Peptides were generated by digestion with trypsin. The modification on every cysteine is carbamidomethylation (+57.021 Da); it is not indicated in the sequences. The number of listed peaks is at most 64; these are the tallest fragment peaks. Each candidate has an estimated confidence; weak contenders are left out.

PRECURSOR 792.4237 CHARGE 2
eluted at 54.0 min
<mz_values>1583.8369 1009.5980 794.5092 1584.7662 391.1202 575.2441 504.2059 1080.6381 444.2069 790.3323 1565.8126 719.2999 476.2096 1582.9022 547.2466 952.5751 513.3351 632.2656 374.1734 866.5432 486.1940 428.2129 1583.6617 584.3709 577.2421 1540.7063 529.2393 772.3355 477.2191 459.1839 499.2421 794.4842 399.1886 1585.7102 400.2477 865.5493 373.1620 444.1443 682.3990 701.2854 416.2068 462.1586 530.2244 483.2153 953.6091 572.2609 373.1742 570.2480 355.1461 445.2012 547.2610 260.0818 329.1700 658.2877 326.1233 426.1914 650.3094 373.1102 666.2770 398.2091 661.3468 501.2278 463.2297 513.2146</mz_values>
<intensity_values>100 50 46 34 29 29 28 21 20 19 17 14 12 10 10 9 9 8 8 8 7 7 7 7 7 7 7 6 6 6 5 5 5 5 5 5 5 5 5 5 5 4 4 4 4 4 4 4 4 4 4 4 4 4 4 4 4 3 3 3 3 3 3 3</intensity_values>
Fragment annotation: y4+ 400.25 | y5+ +I 513.34 | y6+ +A 584.37 | y8+ +PI 794.51 | y9+ +A 865.55 | y10+ +S 952.58 | y11+ +G 1009.60 | y12+ +A 1080.64 | b4+ 391.12 | b5+ +L 504.21 | b6+ +A 575.24 | b7+ +G 632.27 | b8+ +S 719.30 | b9+ +A 790.33 | b4-H2O+ 373.11 | b5-H2O+ 486.19 | b8-H2O+ 701.29 | a5+ 476.21 | a6+ 547.25 | precursor+ 1583.84
ID: MSGDLAGSAPIAIVGPK (0.50); else MSGDIAGSAPIAIVGPK (0.50)
Observed mass: 1582.833 Da